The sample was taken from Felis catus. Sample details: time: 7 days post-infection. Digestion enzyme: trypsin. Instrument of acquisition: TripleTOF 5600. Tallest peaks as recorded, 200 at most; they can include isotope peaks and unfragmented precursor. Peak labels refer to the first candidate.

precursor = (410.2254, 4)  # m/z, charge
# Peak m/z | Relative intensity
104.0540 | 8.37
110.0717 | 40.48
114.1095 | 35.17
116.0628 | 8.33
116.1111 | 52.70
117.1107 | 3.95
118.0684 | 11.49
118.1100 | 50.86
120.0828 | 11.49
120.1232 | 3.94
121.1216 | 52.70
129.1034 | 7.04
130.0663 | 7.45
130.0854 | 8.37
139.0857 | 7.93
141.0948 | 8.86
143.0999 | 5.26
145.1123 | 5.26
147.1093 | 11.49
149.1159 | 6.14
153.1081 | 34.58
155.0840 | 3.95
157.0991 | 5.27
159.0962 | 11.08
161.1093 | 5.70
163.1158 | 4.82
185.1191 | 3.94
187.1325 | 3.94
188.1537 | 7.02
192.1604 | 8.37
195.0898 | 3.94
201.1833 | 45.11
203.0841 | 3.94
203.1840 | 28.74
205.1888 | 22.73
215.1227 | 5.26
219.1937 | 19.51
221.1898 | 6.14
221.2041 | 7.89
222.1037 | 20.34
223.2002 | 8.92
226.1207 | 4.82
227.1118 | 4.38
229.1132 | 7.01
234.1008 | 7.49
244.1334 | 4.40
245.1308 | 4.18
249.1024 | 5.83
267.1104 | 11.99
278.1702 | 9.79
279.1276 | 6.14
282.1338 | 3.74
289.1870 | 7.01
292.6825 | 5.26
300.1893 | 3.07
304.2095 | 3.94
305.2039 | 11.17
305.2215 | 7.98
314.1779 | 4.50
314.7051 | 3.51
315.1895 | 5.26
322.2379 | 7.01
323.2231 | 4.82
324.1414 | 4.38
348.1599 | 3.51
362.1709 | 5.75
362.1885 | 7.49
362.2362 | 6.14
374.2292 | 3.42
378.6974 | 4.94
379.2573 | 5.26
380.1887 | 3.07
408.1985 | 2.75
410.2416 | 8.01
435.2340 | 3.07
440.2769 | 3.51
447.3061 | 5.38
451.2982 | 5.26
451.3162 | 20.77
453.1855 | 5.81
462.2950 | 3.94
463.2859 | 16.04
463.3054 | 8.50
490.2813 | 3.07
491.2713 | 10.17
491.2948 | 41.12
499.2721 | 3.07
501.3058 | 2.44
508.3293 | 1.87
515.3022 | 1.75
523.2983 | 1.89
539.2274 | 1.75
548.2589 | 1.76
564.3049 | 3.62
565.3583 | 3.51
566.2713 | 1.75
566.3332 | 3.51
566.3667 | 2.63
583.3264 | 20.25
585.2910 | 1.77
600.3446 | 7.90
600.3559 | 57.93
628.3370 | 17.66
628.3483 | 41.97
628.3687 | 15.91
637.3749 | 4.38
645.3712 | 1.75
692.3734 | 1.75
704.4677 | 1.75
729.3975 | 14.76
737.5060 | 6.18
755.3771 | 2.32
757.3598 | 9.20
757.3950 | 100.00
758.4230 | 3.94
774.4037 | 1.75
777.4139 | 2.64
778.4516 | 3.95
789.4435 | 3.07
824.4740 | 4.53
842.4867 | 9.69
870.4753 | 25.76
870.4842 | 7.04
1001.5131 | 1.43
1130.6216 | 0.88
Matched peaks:
451.32: y1 +K[iTRAQ8plex]
566.33: y2 +D
637.37: y3 +A
491.29: b1 +[iTRAQ8plex]-W
628.35: b2 +H
757.40: b3 +E
870.48: b4 +L
1001.51: b5 +M
585.29: b7-18^2+
463.31: a1
600.36: a2
729.40: a3
380.19: int. HEL
104.05: M immonium
110.07: H immonium
114.11: tag reporter
116.11: tag reporter
117.11: tag reporter
118.11: tag reporter
121.12: tag reporter
Suggested sequence: [iTRAQ8plex]-WHELMADK[iTRAQ8plex] [98%]
Mods: an iTRAQ 8-plex tag on the N-terminus and an iTRAQ 8-plex tag on K8
Chemical formula: C60[13C]14H116N18[15N]2O19S
Calculated mass: 1636.8857 Da
Explained intensity: 43%
Protein's organism: Felis catus
Observed mass: 1636.872 Da